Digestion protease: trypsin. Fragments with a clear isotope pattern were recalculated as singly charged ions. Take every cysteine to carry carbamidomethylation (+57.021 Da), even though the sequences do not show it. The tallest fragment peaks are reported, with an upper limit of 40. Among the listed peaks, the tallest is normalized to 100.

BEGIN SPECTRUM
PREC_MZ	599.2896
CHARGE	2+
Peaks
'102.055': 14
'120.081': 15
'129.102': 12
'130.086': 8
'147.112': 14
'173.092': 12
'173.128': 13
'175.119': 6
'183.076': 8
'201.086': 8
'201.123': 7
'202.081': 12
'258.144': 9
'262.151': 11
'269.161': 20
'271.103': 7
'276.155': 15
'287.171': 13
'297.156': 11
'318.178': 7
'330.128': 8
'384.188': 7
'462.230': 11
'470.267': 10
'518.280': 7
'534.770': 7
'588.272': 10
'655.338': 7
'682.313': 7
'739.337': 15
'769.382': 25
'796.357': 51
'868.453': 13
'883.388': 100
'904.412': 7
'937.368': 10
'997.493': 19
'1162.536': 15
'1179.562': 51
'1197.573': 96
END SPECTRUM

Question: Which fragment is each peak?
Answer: y1 +K 147.112, y2 +E 276.155, y4 +IE 518.280, y5 +H 655.338, y6 +N 769.382, y7 +V 868.453, y8 +E 997.493, y9++ +A 534.770, b2 +EA 201.086, b3 +E 330.128, y1-H2O 129.102, y1-NH3 130.086, y2-H2O 258.144, b2-H2O 183.076, b8-H2O 904.412, a1 102.055, a2 173.092, p 1197.573

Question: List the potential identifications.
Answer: EAEVNHIEEK
Estimated confidence: 99%
Lower-ranked matches: none close

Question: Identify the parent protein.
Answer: Nuclear matrix constituent protein 1-like protein isoform X1 (LOC104233303, A0A1U7X2D8, Nicotiana sylvestris), residues 386 to 395 (not unique: other genes encoding it, 2).